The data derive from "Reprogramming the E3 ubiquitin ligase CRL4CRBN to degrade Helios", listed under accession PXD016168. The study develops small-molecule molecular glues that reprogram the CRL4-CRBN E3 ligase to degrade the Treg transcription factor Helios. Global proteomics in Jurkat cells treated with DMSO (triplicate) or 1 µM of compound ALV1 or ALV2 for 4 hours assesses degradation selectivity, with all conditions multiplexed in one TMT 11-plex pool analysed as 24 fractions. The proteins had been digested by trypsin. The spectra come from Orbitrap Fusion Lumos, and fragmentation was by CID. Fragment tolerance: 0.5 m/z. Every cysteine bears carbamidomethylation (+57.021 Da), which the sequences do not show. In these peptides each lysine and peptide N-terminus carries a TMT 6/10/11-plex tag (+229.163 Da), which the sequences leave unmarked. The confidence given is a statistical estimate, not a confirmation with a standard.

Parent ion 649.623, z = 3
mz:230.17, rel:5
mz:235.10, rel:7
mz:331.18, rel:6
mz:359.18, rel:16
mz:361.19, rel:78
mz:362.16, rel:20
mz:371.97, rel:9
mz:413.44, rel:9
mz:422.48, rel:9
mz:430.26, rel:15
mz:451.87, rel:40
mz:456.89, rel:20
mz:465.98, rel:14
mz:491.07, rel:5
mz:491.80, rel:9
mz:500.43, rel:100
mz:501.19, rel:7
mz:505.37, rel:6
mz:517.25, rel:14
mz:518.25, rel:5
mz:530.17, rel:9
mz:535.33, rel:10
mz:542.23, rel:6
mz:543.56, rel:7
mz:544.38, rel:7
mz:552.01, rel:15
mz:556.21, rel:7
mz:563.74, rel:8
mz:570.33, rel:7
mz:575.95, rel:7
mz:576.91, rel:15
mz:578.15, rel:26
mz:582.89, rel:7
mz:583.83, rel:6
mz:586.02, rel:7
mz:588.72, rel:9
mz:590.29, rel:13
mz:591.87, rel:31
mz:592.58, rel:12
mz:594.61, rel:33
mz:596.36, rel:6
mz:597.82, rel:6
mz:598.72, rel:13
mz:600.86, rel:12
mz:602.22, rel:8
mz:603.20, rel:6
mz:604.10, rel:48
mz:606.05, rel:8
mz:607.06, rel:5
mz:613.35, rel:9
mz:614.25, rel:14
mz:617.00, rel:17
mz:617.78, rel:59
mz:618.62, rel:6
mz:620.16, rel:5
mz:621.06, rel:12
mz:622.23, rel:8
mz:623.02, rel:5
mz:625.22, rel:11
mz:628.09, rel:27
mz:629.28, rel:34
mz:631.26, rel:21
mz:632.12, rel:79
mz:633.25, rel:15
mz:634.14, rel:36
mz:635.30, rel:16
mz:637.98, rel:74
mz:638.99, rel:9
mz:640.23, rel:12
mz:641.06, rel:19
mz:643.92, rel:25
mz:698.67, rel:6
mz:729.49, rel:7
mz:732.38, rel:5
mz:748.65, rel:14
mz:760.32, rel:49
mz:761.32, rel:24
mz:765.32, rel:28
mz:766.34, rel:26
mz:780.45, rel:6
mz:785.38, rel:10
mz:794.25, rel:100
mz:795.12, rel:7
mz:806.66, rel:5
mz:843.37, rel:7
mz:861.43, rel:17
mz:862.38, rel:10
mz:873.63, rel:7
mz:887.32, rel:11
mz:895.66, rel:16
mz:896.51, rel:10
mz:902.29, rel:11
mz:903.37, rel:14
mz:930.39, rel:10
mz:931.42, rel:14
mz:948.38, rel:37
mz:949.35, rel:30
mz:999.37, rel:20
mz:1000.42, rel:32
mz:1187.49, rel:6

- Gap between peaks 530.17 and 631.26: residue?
  For a gap of 101.09, the match is threonine (T), with residue mass 101.05.

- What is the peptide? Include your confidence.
  GENTETSPHDCEWR (high, 99%)

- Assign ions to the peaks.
  - 794.25: b12++
- 500.43: y7++
- 361.19: y2
- 760.32: b5
- 451.87: y6++
- 948.38: b7
- 594.61: y9++
- 591.87: b9++
- 765.32: y5
- 643.92: precursor-H2O+++
- 761.32: b5 13C
- 631.26: b4
- 362.16: y2 13C
- 999.37: y7
- 861.43: b6
- 614.25: b4-NH3
- 640.23: b10-H2O++
- 902.29: y6
- 887.32: b13++
- 862.38: b6 13C
- 930.39: b7-H2O
- 530.17: b3
- 613.35: b4-H2O
- 843.37: b6-H2O
- 729.49: b11++
- 582.89: b9-H2O++
- 1187.49: y9
- 732.38: a5

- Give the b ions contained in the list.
  b3, b4, b5, b6, b7, b9, b11, b12 and b13.

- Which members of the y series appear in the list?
  y2, y5, y6, y7 and y9.

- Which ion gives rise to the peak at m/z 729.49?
  Ion b11++ is the peak at m/z 729.49: the first 11 residues (GENTETSPHDC), charge 2+.